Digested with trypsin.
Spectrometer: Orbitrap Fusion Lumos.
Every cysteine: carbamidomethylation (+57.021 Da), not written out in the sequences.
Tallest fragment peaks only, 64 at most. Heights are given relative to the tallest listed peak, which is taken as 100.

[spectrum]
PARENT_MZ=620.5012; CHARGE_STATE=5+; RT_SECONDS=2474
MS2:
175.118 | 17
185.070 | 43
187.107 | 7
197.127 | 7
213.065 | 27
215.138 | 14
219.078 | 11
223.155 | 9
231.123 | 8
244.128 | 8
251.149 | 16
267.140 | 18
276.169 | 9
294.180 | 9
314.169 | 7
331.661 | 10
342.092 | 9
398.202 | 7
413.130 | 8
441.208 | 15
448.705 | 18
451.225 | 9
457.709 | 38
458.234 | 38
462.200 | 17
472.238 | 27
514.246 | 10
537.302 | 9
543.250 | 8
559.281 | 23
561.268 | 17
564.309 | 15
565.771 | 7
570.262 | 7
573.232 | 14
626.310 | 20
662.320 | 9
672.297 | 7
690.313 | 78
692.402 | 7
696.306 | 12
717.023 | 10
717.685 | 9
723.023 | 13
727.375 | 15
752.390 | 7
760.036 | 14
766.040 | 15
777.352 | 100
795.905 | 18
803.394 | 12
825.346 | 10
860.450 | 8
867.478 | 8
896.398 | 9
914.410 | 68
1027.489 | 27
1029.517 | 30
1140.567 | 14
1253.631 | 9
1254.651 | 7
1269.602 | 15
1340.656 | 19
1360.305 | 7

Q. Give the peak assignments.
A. 175.118 y1 | 458.234 y4 | 559.281 y5 | 777.352 y7 | 914.410 y8 | 457.709 y8^2 | 1027.489 y9 | 514.246 y9^2 | 1140.567 y10 | 1340.656 y12 | 727.375 y13^2 | 795.905 y14^2 | 723.023 y19^3 | 766.040 y20^3 | 1269.602 y22^2 | 219.078 b2 | 462.200 b4 | 561.268 b5 | 690.313 b6 | 803.394 b7 | 441.208 y4-17 | 896.398 y8-18 | 448.705 y8-18^2 | 662.320 y12-17^2 | 398.202 b4-64 | 626.310 b6-64 | 672.297 b6-18 | 573.232 b10-17^2 | 223.155 int HI-28 | 244.128 int KD | 251.149 int HI | 276.169 int FK | 314.169 int IEA | 451.225 int HIEA | 472.238 int KDVE

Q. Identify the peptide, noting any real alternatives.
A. AM[+15.9949]KDVEIEDDAFKHIEAIIHSMTPGER - confident, 99%

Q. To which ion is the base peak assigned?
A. The ion at m/z 777.352 is y7, corresponding to the last 7 residues (SMTPGER), charge 1+.

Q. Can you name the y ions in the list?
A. y1, y4, y5, y7, y8, y9, y10, y12, y13, y14, y19, y20 and y22.

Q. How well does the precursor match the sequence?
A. The deviation from the calculated m/z of 620.5043 is -4.9 ppm.